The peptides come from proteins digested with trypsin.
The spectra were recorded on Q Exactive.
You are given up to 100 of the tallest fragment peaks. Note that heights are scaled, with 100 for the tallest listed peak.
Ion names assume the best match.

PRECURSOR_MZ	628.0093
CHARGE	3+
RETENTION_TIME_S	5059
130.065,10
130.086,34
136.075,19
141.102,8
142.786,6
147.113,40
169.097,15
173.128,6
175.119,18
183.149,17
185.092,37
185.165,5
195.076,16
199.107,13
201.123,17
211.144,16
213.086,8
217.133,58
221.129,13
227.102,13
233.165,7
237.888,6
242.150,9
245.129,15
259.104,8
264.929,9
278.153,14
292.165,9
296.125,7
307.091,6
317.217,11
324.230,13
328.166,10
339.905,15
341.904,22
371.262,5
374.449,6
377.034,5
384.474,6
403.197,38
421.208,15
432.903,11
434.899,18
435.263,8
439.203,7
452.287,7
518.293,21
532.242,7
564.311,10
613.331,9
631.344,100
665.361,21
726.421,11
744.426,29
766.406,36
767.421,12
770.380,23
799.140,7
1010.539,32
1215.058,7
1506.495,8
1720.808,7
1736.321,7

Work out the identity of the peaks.
147.113 (y1 +K), 317.217 (y3 +GI), 518.293 (y5 +SN), 665.361 (y6 +F), 766.406 (y7 +T), 1010.539 (y9 +PF), 292.165 (b2 +KY), 421.208 (b3 +E), 631.344 (b5 +PL), 744.426 (b6 +L), 130.086 (y1-NH3), 403.197 (b3-H2O), 613.331 (b5-H2O), 726.421 (b6-H2O), 183.149 (int PL-CO), 199.107 (int EP-CO), 211.144 (int PL), 217.133 (int PF-CO), 227.102 (int EP), 242.150 (int LQ), 245.129 (int PF), 259.104 (int SNG), 324.230 (int PLL), 452.287 (int PLLQ), 136.075 (immonium Y)

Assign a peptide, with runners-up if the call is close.
KYEPLLQPFTFSNGIK
Probability: 0.99